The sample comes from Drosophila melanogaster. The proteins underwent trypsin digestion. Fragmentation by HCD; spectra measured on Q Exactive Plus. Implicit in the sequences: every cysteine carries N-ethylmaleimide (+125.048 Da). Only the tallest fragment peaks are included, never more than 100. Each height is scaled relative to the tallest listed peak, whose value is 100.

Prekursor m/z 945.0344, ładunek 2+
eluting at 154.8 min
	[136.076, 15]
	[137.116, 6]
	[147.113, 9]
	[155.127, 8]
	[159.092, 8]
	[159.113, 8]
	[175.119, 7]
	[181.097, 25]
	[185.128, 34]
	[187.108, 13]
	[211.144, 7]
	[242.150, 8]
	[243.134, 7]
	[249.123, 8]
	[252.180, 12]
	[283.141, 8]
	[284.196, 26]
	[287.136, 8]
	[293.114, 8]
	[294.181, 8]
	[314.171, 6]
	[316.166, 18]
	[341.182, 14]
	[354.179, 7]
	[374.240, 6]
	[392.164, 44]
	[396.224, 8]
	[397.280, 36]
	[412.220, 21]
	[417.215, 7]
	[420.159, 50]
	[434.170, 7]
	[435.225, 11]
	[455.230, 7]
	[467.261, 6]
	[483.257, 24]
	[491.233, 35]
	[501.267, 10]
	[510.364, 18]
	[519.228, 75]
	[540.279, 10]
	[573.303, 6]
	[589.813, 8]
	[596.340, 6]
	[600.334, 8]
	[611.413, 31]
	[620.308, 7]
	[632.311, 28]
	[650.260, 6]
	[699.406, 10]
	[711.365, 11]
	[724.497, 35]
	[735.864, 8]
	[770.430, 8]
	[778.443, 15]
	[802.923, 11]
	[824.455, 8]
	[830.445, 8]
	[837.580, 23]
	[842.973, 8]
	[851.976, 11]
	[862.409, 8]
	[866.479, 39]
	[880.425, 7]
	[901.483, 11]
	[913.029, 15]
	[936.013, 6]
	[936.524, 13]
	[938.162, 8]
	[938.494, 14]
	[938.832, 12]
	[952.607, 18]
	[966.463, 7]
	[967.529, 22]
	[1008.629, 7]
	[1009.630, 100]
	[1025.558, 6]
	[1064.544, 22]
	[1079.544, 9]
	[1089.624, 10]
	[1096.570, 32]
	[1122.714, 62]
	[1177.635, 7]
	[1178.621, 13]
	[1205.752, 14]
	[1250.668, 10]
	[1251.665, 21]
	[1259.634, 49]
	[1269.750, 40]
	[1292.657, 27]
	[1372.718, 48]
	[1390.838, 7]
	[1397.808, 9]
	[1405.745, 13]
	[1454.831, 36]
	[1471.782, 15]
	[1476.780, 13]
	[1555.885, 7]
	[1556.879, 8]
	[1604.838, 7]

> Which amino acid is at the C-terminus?
That is arginine (R).

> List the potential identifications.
{"VSFTGQM(+15.99)LGDILTLLVR(+10.01)": 0.90}

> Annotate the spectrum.
- 159.113: a2
- 185.128: y1
- 187.108: b2
- 284.196: y2
- 287.136: TGQ internal
- 316.166: b3-H2O
- 397.280: y3
- 417.215: b4-H2O
- 434.170: TGQM(+15.99) internal
- 435.225: b4
- 510.364: y4
- 611.413: y5
- 620.308: b6
- 699.406: y12++
- 724.497: y6
- 778.443: y14++
- 837.580: y7
- 842.973: y15-H2O++
- 851.976: y15++
- 862.409: b8-H2O
- 880.425: b8
- 913.029: precursor-CH4SO++
- 936.013: precursor-H2O++
- 952.607: y8
- 1009.630: y9
- 1122.714: y10
- 1205.752: y11-CH4SO
- 1269.750: y11
- 1390.838: y13-CH4SO
- 1397.808: y12
- 1454.831: y13
- 1555.885: y14
- 1556.879: y14 M+1

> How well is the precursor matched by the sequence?
Using the theoretical m/z of 945.0256, one obtains an error of +9.3 ppm.